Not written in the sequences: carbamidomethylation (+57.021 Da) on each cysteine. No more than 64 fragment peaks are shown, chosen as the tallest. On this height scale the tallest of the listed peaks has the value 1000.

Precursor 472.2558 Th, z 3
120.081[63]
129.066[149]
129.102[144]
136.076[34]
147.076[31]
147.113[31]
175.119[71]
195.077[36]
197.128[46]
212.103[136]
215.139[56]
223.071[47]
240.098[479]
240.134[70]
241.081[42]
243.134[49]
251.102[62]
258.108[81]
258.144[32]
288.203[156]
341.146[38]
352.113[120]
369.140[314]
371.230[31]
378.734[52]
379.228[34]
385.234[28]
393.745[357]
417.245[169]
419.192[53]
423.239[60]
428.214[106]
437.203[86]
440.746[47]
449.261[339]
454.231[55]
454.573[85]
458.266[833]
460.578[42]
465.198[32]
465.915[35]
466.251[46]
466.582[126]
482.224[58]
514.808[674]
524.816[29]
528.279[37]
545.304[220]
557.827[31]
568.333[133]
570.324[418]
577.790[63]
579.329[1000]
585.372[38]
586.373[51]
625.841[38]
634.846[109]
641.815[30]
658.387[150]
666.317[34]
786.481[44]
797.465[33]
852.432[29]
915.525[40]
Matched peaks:
y1: 175.119
y2: 288.203
y3: 417.245
y4: 545.304
y5: 658.387
y6: 786.481
y6++: 393.745
y7: 915.525
y7++: 458.266
y8++: 514.808
y9++: 579.329
b2: 258.108
y4-NH3: 528.279
y6-NH3++: 385.234
y7-H2O++: 449.261
y9-H2O++: 570.324
y10-NH3++: 634.846
b2-H2O: 240.098
b2-NH3: 241.081
b3-H2O: 369.140
b4-H2O: 482.224
prec-H2O+++: 466.251
prec-NH3+++: 466.582
internal-EI-CO: 215.139
internal-EK-H2O: 240.134
internal-EI: 243.134
internal-EK: 258.144
internal-IEK: 371.230
Interpretation: EQEIEKLQEIR
Confidence in the match: very strong, 99%
Modified residues: none
Chemical formula: C60H103N17O22
Calculated mass: 1413.7464 Da
Matched intensity: 74%
Backbone bonds with an ion: 9 of 10
Measured neutral mass: 1413.746 Da

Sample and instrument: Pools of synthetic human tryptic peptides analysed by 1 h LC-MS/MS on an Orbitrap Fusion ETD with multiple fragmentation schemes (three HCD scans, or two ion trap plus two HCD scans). Conditions of this sample: run type: standard. How were the ions fragmented? By HCD. Sample: chemically synthesised peptides.